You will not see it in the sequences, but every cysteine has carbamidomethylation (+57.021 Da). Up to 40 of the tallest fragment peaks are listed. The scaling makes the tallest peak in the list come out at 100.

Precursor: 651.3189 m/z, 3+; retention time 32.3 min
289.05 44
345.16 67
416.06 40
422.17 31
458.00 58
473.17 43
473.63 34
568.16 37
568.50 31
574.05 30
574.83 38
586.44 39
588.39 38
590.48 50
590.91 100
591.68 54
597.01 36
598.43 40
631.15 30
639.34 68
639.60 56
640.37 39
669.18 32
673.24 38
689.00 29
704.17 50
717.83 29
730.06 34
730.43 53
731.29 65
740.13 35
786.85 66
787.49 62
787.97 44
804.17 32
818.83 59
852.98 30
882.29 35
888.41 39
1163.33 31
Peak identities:
ion	m/z
y3	345.16
y4	416.06
y5	473.17
y6	586.44
y7	673.24
y8	730.43
y9^2	422.17
y16^2	818.83
y17^2	882.29
b7	689.00
b14^2	740.13
b16^2	804.17
b17^2	852.98
a3	289.05
Candidate sequences:
1. GMKPGMSWM(ox)SIGSLGAPTK (confidence 0.65)
2. GMKPGM(ox)SWMSIGSLGAPTK (confidence 0.25)
These differ only in where the modification sits.
Neutral mass: 1950.935 Da

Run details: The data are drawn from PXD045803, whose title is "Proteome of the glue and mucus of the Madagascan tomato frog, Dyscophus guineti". Species of origin: Dyscophus guineti. Conditions of this sample: time: adult. Digestion protease: trypsin. What were the spectra measured on? Q Exactive. Expect fragment mass errors of up to 0.5 m/z.